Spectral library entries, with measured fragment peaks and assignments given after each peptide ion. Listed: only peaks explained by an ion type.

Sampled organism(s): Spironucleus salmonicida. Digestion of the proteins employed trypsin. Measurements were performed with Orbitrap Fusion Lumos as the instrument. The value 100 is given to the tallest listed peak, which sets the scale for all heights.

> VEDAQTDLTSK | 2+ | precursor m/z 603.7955
[129.102,2] y1-H2O
[159.076,2] internal DA-CO
[187.071,2] internal DA
[201.123,51] a2
[227.066,2] internal ED-H2O
[229.118,20] b2
[234.144,7] y2
[245.076,2] internal ED
[315.128,3] internal DAQ
[335.192,15] y3
[344.144,14] b3
[416.176,2] internal DAQT
[448.275,7] y4
[563.302,9] y5
[664.350,39] y6
[775.382,12] y7-NH3
[792.407,17] y7
[863.446,27] y8
[960.462,7] y9-H2O
[961.451,8] y9-NH3
[978.472,100] y9
[1089.506,8] y10-H2O
[1107.512,25] y10
Assignment confidence: 99%

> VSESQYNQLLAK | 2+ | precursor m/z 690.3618
[129.102,20] y1-H2O
[147.112,15] y1
[159.112,12] a2
[169.096,11] b2-H2O
[216.097,10] internal SQ
[217.081,16] internal SE
[218.149,57] y2
[298.138,38] b3-H2O
[304.112,16] internal SES
[331.231,19] y3
[686.417,56] y6
[849.482,100] y7
[977.536,22] y8
[1064.568,62] y9
[1193.612,23] y10
[1280.634,22] y11
Assignment confidence: 99%

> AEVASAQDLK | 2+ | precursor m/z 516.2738
[129.102,19] y1-H2O
[147.112,10] y1
[173.092,50] a2
[201.086,93] b2
[260.197,15] y2
[300.154,12] b3
[574.318,15] y5
[661.349,65] y6
[732.386,100] y7
[831.457,63] y8
Assignment confidence: 99%